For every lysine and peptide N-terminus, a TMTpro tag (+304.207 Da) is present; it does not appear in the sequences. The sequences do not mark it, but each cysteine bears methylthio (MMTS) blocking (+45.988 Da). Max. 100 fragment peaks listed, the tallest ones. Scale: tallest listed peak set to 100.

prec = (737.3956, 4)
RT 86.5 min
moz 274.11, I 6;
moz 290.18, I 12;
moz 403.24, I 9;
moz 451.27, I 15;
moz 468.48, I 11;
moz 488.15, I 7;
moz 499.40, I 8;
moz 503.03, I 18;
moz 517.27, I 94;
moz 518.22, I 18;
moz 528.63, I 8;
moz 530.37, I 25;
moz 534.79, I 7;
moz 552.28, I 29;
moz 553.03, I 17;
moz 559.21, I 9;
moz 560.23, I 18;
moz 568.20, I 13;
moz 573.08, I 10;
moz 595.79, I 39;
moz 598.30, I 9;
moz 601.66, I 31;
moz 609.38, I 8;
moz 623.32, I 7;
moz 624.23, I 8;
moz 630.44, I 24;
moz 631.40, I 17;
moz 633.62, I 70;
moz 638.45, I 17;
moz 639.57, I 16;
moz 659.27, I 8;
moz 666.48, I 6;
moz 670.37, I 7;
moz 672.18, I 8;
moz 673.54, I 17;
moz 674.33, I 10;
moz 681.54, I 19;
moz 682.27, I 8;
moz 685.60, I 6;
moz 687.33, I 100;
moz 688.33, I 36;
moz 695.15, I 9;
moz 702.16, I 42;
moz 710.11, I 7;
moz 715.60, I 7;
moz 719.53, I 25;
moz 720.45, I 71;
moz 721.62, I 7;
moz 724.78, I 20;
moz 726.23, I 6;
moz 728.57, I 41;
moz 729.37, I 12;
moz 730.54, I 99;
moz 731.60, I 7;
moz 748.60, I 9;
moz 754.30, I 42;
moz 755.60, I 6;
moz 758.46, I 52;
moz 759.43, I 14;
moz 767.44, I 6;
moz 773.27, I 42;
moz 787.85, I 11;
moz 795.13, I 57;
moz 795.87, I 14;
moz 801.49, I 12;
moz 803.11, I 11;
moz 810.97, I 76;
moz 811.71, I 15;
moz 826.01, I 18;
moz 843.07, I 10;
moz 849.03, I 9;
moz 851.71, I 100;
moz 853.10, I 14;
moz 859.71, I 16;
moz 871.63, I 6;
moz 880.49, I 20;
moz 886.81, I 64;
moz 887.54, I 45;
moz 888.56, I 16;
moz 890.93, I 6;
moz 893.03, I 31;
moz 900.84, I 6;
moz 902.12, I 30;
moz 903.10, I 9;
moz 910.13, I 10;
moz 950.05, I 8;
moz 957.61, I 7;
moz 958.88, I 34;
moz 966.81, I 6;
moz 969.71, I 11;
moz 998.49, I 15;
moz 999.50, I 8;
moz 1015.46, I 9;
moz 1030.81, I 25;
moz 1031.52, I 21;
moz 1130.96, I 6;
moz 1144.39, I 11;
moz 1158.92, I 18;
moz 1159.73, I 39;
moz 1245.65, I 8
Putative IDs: unknown

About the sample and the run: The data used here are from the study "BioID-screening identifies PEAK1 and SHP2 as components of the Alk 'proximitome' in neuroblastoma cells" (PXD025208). Species sampled: Homo sapiens. The study used BioID proximity labelling to identify proteins near the receptor tyrosine kinase ALK in neuroblastoma cells. Cells expressing inducible ALK-BirA* fusions were stimulated with ALKAL ligands with or without the ALK inhibitor lorlatinib. Biotinylated proteins were pulled down and quantified by TMT multiplexing. Recorded for this sample: strain: neuroblastoma cell line expressing inducible ALK-BirA*; material: cells; extract: streptavidin pull-down of biotinylated proteins. For digestion, trypsin was used. MS2 spectra: CID, acquired on Orbitrap Fusion Lumos. Fragment masses are of low resolution, good to about 0.5 m/z.